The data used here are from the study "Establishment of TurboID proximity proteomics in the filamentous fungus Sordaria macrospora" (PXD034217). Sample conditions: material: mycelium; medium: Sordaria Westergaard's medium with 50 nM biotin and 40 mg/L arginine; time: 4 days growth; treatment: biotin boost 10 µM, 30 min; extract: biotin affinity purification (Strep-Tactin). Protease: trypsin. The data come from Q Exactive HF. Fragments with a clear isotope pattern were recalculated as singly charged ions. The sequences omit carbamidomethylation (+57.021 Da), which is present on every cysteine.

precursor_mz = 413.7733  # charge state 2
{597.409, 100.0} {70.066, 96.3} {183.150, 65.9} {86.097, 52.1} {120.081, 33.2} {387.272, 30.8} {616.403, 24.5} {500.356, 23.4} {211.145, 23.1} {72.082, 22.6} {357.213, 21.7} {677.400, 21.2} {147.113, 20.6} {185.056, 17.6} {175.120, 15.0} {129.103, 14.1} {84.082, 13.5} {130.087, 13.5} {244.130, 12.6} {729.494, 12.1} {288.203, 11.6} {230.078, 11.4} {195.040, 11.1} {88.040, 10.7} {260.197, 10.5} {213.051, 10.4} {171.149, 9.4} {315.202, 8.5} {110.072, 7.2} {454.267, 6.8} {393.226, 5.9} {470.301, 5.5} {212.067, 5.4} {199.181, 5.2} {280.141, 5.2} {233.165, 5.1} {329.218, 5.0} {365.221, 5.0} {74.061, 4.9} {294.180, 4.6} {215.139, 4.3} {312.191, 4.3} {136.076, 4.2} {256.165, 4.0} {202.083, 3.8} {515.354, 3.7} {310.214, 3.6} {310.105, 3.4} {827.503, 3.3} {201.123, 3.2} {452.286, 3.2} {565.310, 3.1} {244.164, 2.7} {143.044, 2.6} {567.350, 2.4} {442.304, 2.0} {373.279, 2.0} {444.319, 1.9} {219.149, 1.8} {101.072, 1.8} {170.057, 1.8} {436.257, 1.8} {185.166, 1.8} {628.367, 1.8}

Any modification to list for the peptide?
None to report.

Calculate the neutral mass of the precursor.
Subtract 1.00728 from the m/z and multiply the result by 2: 825.532 Da.

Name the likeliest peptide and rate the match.
PLTAALIK
Estimated confidence: 0.99

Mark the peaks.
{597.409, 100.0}[unassigned] {70.066, 96.3}[imm(P)] {183.150, 65.9}[a(2)] {86.097, 52.1}[imm(L/I)] {120.081, 33.2}[unassigned] {387.272, 30.8}[unassigned] {616.403, 24.5}[y(6)] {500.356, 23.4}[unassigned] {211.145, 23.1}[b(2)] {72.082, 22.6}[unassigned] {357.213, 21.7}[internal LTAA] {677.400, 21.2}[unassigned] {147.113, 20.6}[y(1)] {185.056, 17.6}[unassigned] {175.120, 15.0}[unassigned] {129.103, 14.1}[y(1)-H2O] {84.082, 13.5}[imm(K-NH3)] {130.087, 13.5}[y(1)-NH3] {244.130, 12.6}[internal TAA] {729.494, 12.1}[y(7)] {288.203, 11.6}[unassigned] {230.078, 11.4}[unassigned] {195.040, 11.1}[unassigned] {88.040, 10.7}[unassigned] {260.197, 10.5}[y(2)] {213.051, 10.4}[unassigned] {171.149, 9.4}[unassigned] {315.202, 8.5}[unassigned] {110.072, 7.2}[unassigned] {454.267, 6.8}[b(5)] {393.226, 5.9}[unassigned] {470.301, 5.5}[unassigned] {212.067, 5.4}[unassigned] {199.181, 5.2}[unassigned] {280.141, 5.2}[unassigned] {233.165, 5.1}[unassigned] {329.218, 5.0}[unassigned] {365.221, 5.0}[b(4)-H2O] {74.061, 4.9}[imm(T)] {294.180, 4.6}[b(3)-H2O] {215.139, 4.3}[internal LT] {312.191, 4.3}[b(3)] {136.076, 4.2}[unassigned] {256.165, 4.0}[internal AAL] {202.083, 3.8}[unassigned] {515.354, 3.7}[y(5)] {310.214, 3.6}[unassigned] {310.105, 3.4}[unassigned] {827.503, 3.3}[unassigned] {201.123, 3.2}[unassigned] {452.286, 3.2}[unassigned] {565.310, 3.1}[unassigned] {244.164, 2.7}[unassigned] {143.044, 2.6}[unassigned] {567.350, 2.4}[b(6)] {442.304, 2.0}[unassigned] {373.279, 2.0}[y(3)] {444.319, 1.9}[y(4)] {219.149, 1.8}[unassigned] {101.072, 1.8}[unassigned] {170.057, 1.8}[unassigned] {436.257, 1.8}[b(5)-H2O] {185.166, 1.8}[unassigned] {628.367, 1.8}[unassigned]

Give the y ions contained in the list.
y1, y2, y3, y4, y5, y6 and y7.

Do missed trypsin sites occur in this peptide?
Count: 0.

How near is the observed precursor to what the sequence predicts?
With a calculated m/z of 413.7735, the error comes to -0.4 ppm.